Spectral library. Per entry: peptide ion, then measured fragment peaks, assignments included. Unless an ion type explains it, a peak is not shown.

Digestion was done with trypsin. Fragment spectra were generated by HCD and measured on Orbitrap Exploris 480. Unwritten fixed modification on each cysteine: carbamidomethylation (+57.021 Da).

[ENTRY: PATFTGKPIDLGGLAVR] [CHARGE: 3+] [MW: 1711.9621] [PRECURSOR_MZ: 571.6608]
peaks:
120.081 (160) <imm(F)>
141.102 (499) <a2>
169.097 (382) <b2>
173.092 (35) <int AT>
175.119 (120) <y1>
183.149 (179) <int PI-CO>
186.124 (257) <int GK>
211.144 (43) <int PI>
221.128 (152) <int TF-CO>
231.113 (27) <int TF-H2O>
249.123 (110) <int TF>
252.134 (63) <b3-H2O>
270.144 (136) <b3>
287.171 (121) <int TGK>
299.171 (25) <int GGLA>
326.171 (96) <int PID>
345.227 (44) <y3>
350.169 (27) <int TFT>
500.248 (27) <b5-H2O>
505.804 (63) <y10^2+>
515.332 (80) <y5>
569.851 (29) <y11^2+>
648.884 (34) <y13^2+>
685.438 (312) <y7>
703.377 (41) <b7>
722.420 (31) <y14^2+>
772.943 (45) <y15^2+>
800.462 (357) <y8>
808.460 (44) <y16^2+>
913.544 (125) <y9>
993.578 (23) <y10-NH3>
1010.598 (999) <y10>
1195.714 (71) <y12>
1296.761 (45) <y13>
Estimated confidence: near certain

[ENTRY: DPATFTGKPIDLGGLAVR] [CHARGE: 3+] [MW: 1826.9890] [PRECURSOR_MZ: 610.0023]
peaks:
120.081 (148) <imm(F)>
141.102 (69) <int PA-CO>
169.097 (83) <int PA>
175.119 (106) <y1>
183.149 (177) <int PI-CO>
185.092 (361) <a2>
186.124 (308) <int GK>
201.124 (86) <int ID-CO>
211.144 (61) <int PI>
213.087 (345) <b2>
221.128 (119) <int TF-CO>
229.120 (44) <int ID>
249.123 (80) <int TF>
266.114 (91) <b3-H2O>
284.124 (243) <b3>
287.171 (125) <int TGK>
326.171 (87) <int PID>
345.224 (46) <y3>
367.161 (116) <b4-H2O>
385.170 (91) <b4>
505.804 (95) <y10^2+>
515.332 (78) <y5>
569.851 (41) <y11^2+>
572.352 (335) <y6>
598.355 (39) <y12^2+>
648.885 (64) <y13^2+>
685.437 (268) <y7>
722.421 (54) <y14^2+>
772.946 (56) <y15^2+>
773.443 (59) <y15^2+ M+1>
800.463 (275) <y8>
808.466 (52) <y16^2+>
913.541 (83) <y9>
1010.598 (999) <y10>
1195.721 (62) <y12>
Estimated confidence: near certain

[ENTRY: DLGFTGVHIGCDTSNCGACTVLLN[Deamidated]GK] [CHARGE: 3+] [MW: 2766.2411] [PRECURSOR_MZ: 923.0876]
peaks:
120.081 (255) <imm(F)>
129.102 (134) <y1-H2O>
133.043 (150) <imm(C(cam))>
147.113 (92) <y1>
201.123 (999) <a2>
204.134 (390) <y2>
229.118 (290) <b2>
286.139 (333) <b3>
289.097 (59) <int CGA>
301.150 (57) <y3-H2O>
319.161 (724) <y3>
405.213 (62) <int FTGV>
432.245 (346) <y4>
545.331 (307) <y5>
644.401 (107) <y6>
745.446 (151) <y7>
827.405 (89) <b8>
905.478 (212) <y8>
976.514 (98) <y9>
1033.534 (288) <y10>
1193.564 (107) <y11>
1272.565 (71) <b12>
1307.606 (59) <y12>
1373.611 (50) <b13>
1460.654 (51) <b14>
1574.695 (76) <b15>
Estimated confidence: near certain

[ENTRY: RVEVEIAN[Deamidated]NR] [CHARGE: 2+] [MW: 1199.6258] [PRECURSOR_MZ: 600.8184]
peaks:
157.109 (44) <y1-H2O>
157.133 (24) <int IA-CO>
158.092 (30) <y1-NH3>
175.119 (138) <y1>
185.129 (21) <int IA>
272.135 (98) <y2-NH3>
289.162 (999) <y2>
385.220 (40) <b3>
404.189 (44) <y3>
588.310 (36) <y5>
591.816 (33) <precursor-H2O^2+>
592.308 (268) <precursor-NH3^2+>
596.307 (30) <b5-NH3>
613.329 (94) <b5>
709.382 (30) <b6-NH3>
726.416 (52) <b6>
769.456 (28) <a7>
797.450 (74) <b7>
816.429 (41) <y7>
895.450 (103) <b8-NH3>
912.479 (738) <b8>
945.458 (35) <y8>
1026.525 (40) <b9>
1044.536 (63) <y9>
Estimated confidence: near certain